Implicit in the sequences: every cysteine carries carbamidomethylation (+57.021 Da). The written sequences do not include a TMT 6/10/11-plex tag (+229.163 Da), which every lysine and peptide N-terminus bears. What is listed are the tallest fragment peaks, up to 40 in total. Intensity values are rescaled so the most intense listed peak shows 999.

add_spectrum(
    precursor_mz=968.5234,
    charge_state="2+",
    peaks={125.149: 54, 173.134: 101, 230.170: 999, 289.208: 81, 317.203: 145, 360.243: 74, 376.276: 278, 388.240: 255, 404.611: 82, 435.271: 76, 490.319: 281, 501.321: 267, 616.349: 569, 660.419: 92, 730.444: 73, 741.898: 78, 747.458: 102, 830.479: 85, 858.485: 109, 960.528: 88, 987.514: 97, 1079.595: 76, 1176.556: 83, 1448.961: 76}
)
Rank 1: SAIDLEEMASGLNK
Estimated probability: 0.99
Lower-ranked matches: none in contention
Modified residues: only the fixed ones
Precursor mass error: -3.4 ppm
Cleavages seen: 10 of 13
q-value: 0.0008
Protein match: Signal recognition particle subunit SRP54 (SRP54, P61011)
Taxon: Homo sapiens
Precursor neutral mass: 1935.032 Da
Labelled peaks:
- y1 +K, 376.276
- y2 +N, 490.319
- y4 +GL, 660.419
- y5 +S, 747.458
- b1 +S, 317.203
- b2 +A, 388.240
- b3 +I, 501.321
- b4 +D, 616.349
- b6 +LE, 858.485
- b7 +E, 987.514
- a1, 289.208
- a2, 360.243
- a6, 830.479
- whole tag, 230.170

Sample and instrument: Biological source: Homo sapiens. The sample: material: secretome (cell culture supernatant). The sample was digested using trypsin. The mass spectrometer was Q Exactive.